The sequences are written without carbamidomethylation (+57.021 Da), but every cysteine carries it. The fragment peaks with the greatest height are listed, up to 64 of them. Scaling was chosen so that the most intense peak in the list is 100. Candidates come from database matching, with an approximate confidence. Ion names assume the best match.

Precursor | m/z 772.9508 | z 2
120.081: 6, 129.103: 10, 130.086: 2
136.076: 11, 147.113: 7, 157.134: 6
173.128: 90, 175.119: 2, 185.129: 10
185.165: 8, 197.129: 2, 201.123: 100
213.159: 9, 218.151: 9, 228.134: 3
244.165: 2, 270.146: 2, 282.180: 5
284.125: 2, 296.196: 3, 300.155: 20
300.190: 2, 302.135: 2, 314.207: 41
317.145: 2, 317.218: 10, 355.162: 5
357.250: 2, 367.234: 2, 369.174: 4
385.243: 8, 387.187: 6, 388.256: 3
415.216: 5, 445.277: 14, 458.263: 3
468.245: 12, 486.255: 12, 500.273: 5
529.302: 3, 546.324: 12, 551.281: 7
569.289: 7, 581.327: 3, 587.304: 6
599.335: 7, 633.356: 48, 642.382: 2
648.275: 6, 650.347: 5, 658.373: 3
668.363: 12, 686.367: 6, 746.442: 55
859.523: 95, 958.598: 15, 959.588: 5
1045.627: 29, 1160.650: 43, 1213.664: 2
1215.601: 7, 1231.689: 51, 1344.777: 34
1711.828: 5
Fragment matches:
mz,ion
147.113,y(1) +K
218.151,y(2) +A
317.218,y(3) +V
388.256,y(4) +A
445.277,y(5) +G
546.324,y(6) +T
633.356,y(7) +S
746.442,y(8) +I
859.523,y(9) +I
958.598,y(10) +V
1045.627,y(11) +S
1160.650,y(12) +D
1231.689,y(13) +A
1344.777,y(14) +L
201.123,b(2) +TV
314.207,b(3) +L
385.243,b(4) +A
500.273,b(5) +D
587.304,b(6) +S
686.367,b(7) +V
129.103,y(1)-H2O
130.086,y(1)-NH3
300.190,y(3)-NH3
529.302,y(6)-NH3
296.196,b(3)-H2O
367.234,b(4)-H2O
569.289,b(6)-H2O
668.363,b(7)-H2O
173.128,a(2)
357.250,a(4)
658.373,a(7)
157.134,int LA-CO
185.129,int LA
185.165,int VL-CO
213.159,int VL
228.134,int GAV
284.125,int DSV-H2O
300.155,int LAD
302.135,int DSV
317.145,int STGA
387.187,int LADS
415.216,int DSVI
Best candidate: TVLADSVIISTGAVAK
Certainty: 99%
Modifications: none
Chemical formula: C68H121N17O23
Calculated mass: 1543.8821 Da
Explained intensity: 87%
Cleavages seen: 14 of 15
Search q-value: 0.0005
Residues whose order the peaks leave open: T1-V2

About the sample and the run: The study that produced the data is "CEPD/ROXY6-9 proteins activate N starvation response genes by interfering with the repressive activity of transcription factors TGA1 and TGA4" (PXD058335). The sample material stems from Arabidopsis thaliana. Sample details: strain: Col-0; material: root; treatment: biotin 150 µM, 1 h; extract: streptavidin pull-down of biotinylated proteins. For digestion, trypsin was used. Note that the instrument was Q Exactive HF. Note that fragments of known charge are reported as if singly charged.